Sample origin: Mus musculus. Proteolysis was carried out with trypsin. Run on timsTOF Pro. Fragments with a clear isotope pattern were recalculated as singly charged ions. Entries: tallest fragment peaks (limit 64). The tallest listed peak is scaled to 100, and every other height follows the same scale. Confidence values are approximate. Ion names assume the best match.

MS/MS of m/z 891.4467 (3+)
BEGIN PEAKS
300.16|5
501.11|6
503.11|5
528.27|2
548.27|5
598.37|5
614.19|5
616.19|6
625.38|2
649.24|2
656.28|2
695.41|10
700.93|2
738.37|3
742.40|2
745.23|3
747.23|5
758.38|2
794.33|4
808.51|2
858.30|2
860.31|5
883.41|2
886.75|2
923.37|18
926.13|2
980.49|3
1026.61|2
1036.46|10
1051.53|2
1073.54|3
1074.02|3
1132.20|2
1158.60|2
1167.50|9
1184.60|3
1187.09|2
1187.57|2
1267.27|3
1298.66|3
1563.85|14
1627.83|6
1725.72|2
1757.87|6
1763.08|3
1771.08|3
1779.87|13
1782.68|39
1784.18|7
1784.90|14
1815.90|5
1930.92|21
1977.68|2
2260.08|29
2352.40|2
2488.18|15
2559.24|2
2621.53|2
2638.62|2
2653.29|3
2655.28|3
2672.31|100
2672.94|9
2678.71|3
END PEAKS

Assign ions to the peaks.
300.16 is b3; 528.27 is b5; 695.41 is y6; 742.40 is b6; 808.51 is y7; 1026.61 is y9; 1187.09 is y20^2; 1627.83 is y14; 1815.90 is y16; 1930.92 is y17; 2260.08 is y19; 2488.18 is y21; 2559.24 is y22; 2672.31 is precursor

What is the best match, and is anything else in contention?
{"LADIDK[+86.0368]DGMLDDEEFALANHLIK": "90%"}

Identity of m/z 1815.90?
The ion y16 accounts for m/z 1815.90: the last 16 residues (GMLDDEEFALANHLIK), charge 1+.

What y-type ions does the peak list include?
y6, y7, y9, y14, y16, y17, y19, y20, y21 and y22.